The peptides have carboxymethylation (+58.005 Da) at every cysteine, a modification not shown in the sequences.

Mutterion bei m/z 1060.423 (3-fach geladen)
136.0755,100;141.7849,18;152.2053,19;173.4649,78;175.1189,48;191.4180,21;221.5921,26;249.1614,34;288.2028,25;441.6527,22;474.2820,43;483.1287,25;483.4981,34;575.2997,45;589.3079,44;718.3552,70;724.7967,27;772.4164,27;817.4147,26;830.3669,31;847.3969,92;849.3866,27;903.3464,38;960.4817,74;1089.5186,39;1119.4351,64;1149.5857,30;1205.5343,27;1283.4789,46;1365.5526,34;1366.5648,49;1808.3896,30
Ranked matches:
1. TEQDHYETDYTTGGESCDELEEDWIR [90%]
Mods: only the fixed ones
Calculated mass: 3178.2469 Da
Explained intensity: 52%
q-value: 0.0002
Protein: Occludin (OCLN, Q16625)
Position in protein: 393-418
Order taken from the database: T1-E7, T8-S16, C17-D18
Peak identities: 136.0755 is Imm-Y; 175.1189 is y1; 288.2028 is y2; 474.2820 is y3; 589.3079 is y4; 718.3552 is y5; 830.3669 is y6-NH3; 847.3969 is y6; 903.3464 is b7; 960.4817 is y7; 1089.5186 is y8; 1365.5526 is y10; 1366.5648 is y10 M+1

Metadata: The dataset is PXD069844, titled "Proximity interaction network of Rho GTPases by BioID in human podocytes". Origin (species): Homo sapiens. Enzyme used for proteolysis: trypsin. Instrument = Orbitrap Fusion.